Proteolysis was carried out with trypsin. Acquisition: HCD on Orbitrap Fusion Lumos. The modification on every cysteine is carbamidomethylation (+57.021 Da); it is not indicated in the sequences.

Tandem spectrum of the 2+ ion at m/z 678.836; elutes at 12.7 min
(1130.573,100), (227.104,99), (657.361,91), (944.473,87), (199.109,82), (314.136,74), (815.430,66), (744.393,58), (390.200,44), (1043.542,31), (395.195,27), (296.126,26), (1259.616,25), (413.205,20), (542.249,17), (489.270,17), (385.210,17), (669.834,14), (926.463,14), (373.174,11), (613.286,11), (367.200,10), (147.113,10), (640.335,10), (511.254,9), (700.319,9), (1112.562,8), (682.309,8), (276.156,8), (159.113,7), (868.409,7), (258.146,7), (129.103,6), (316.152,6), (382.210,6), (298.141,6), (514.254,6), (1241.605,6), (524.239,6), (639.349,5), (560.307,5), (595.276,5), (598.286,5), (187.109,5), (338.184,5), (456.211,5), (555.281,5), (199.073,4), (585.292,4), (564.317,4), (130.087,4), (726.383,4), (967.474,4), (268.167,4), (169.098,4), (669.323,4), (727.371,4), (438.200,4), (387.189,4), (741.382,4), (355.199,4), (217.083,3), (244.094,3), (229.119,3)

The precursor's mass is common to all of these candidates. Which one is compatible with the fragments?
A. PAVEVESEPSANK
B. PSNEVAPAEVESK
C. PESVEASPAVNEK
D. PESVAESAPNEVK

C fits best. Matches (b and y ions) = 4 for A, 3 for B, 20 for C and 14 for D.

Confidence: almost certain
Fragment assignments:
mz,ion
129.103,y1-H2O
130.087,y1-NH3
147.113,y1
159.113,int. SV-CO
169.098,int. PA
187.109,int. SV
199.073,int. ES-H2O
199.109,a2
217.083,int. ES
227.104,b2
229.119,int. VE
244.094,int. NE
258.146,y2-H2O
268.167,int. PAV
276.156,y2
296.126,b3-H2O
298.141,int. ESV-H2O
314.136,b3
316.152,int. ESV
355.199,int. SPAV
373.174,y3-NH3
382.210,int. PAVN
385.210,a4
387.189,int. SVEA
390.200,y3
395.195,b4-H2O
413.205,b4
489.270,y4
511.254,int. PAVNE
514.254,a5
524.239,b5-H2O
542.249,b5
560.307,y5
585.292,a6
595.276,b6-H2O
613.286,b6
639.349,y6-H2O
640.335,y6-NH3
657.361,y6
669.834,precursor-H2O++
682.309,b7-H2O
700.319,b7
726.383,y7-H2O
727.371,y7-NH3
744.393,y7
815.430,y8
868.409,b9
926.463,y9-H2O
944.473,y9
967.474,b10
1043.542,y10
1112.562,y11-H2O
1130.573,y11
1241.605,y12-H2O
1259.616,y12